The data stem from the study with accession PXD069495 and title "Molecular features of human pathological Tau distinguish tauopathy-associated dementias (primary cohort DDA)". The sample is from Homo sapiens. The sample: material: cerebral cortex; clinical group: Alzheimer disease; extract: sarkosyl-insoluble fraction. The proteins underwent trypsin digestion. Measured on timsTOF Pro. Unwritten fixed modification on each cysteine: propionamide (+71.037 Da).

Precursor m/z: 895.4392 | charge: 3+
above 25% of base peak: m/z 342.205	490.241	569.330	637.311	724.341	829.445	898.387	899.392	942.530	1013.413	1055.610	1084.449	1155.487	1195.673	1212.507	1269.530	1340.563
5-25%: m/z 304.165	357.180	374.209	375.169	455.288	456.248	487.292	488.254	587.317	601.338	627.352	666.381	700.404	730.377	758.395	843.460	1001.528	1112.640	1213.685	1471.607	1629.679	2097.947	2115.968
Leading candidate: VIEINPYLLGTMAGGAADCSFWER
Reliability: secure
Alternatives: -
Modified residues: only the fixed ones | Elemental formula: C120H182N30O36S2 | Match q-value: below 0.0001 | Neutral mass: 2683.296 Da
Peaks accounted for: [(1269.530, "y11"), (1013.413, "y7"), (1084.449, "y8"), (1340.563, "y12"), (942.530, "b8"), (724.341, "y5"), (1212.507, "y10"), (1195.673, "b11-H2O"), (829.445, "b7"), (899.392, "y6+i"), (490.241, "y3"), (637.311, "y4"), (342.205, "b3"), (569.330, "b5"), (1155.487, "y9"), (898.387, "y6"), (1055.610, "b9"), (1112.640, "b10"), (1213.685, "b11"), (2115.968, "y19"), (1471.607, "y13"), (455.288, "b4"), (374.209, "int PYL"), (304.165, "y2"), (487.292, "int PYLL"), (1629.679, "y15"), (2097.947, "y19-H2O"), (666.381, "b6")]